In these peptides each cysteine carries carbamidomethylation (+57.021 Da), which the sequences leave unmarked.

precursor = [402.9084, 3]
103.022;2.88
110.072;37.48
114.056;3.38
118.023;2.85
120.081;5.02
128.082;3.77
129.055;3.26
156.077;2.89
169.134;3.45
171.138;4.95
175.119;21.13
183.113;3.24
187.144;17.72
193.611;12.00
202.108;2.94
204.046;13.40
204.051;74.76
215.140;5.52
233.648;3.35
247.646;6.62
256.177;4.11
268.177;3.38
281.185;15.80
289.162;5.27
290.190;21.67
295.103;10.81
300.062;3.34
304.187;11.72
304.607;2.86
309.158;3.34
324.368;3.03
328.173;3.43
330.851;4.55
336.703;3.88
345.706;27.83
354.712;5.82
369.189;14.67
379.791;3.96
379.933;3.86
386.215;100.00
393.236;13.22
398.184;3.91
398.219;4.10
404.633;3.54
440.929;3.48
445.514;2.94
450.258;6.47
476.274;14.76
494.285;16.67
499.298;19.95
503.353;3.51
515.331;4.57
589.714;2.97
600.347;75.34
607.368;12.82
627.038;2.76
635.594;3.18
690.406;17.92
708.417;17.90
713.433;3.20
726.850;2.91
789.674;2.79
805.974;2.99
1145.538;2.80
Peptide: VRHTITIPNR
Reliability: secure, 99%
Next best: none close
Chemical formula: C52H91N19O14; Calculated monoisotopic mass: 1205.6993 Da; Precursor error: +3.4 ppm; Share of listed intensity explained: 63%; From protein: Tumor protein p73 (TP73, O15350); Protein positions: 590-599; Measured neutral mass: 1205.703 Da
Annotation: 175.119 y_1, 289.162 y_2, 386.215 y_3, 193.611 y_3^2, 499.298 y_4, 600.347 y_5, 713.433 y_6, 476.274 y_8^2, 256.177 b_2, 393.236 b_3, 494.285 b_4, 247.646 b_4^2, 607.368 b_5, 304.187 b_5^2, 708.417 b_6, 354.712 b_6^2, 369.189 y_3-NH3, 690.406 b_6-H2O, 345.706 b_6-H2O^2, 187.144 TI-CO internal, 215.140 TI internal, 110.072 imm H

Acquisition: The analysed material came from Homo sapiens. Conditions of this sample: strain: U2OS; material: cells; method: Q Exactive HF; fraction: F6. The protein sample was treated with trypsin for digestion. Precursor fragmentation: HCD.